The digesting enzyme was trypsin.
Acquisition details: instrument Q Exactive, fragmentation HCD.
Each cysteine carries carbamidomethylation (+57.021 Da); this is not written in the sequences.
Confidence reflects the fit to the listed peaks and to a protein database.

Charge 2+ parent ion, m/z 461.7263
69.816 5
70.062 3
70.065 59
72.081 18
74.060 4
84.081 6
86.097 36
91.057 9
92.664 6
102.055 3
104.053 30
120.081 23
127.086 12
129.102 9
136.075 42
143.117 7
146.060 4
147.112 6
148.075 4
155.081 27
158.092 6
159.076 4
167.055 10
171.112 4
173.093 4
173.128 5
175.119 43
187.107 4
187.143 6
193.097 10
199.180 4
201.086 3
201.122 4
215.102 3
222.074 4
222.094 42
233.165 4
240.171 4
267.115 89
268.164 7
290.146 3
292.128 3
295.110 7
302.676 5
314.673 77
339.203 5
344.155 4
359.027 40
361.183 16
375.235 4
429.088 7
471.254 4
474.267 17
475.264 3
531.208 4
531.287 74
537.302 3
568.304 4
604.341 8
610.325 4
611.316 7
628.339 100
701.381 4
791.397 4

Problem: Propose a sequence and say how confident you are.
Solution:
* MYPGIADR | almost certain

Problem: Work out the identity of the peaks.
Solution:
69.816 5 unassigned
70.062 3 unassigned
70.065 59 P immonium
72.081 18 unassigned
74.060 4 unassigned
84.081 6 unassigned
86.097 36 L/I immonium
91.057 9 unassigned
92.664 6 unassigned
102.055 3 unassigned
104.053 30 M immonium
120.081 23 unassigned
127.086 12 internal PG-28
129.102 9 unassigned
136.075 42 Y immonium
143.117 7 internal GI-28
146.060 4 unassigned
147.112 6 unassigned
148.075 4 unassigned
155.081 27 internal PG
158.092 6 y1-17
159.076 4 unassigned
167.055 10 unassigned
171.112 4 internal GI
173.093 4 unassigned
173.128 5 unassigned
175.119 43 y1
187.107 4 unassigned
187.143 6 unassigned
193.097 10 unassigned
199.180 4 unassigned
201.086 3 unassigned
201.122 4 unassigned
215.102 3 unassigned
222.074 4 unassigned
222.094 42 unassigned
233.165 4 unassigned
240.171 4 unassigned
267.115 89 a2
268.164 7 internal PGI
290.146 3 y2
292.128 3 unassigned
295.110 7 b2
302.676 5 unassigned
314.673 77 y6^2
339.203 5 internal PGIA
344.155 4 y3-17
359.027 40 unassigned
361.183 16 y3
375.235 4 unassigned
429.088 7 unassigned
471.254 4 unassigned
474.267 17 y4
475.264 3 unassigned
531.208 4 unassigned
531.287 74 y5
537.302 3 unassigned
568.304 4 unassigned
604.341 8 unassigned
610.325 4 y6-18
611.316 7 y6-17
628.339 100 y6
701.381 4 unassigned
791.397 4 y7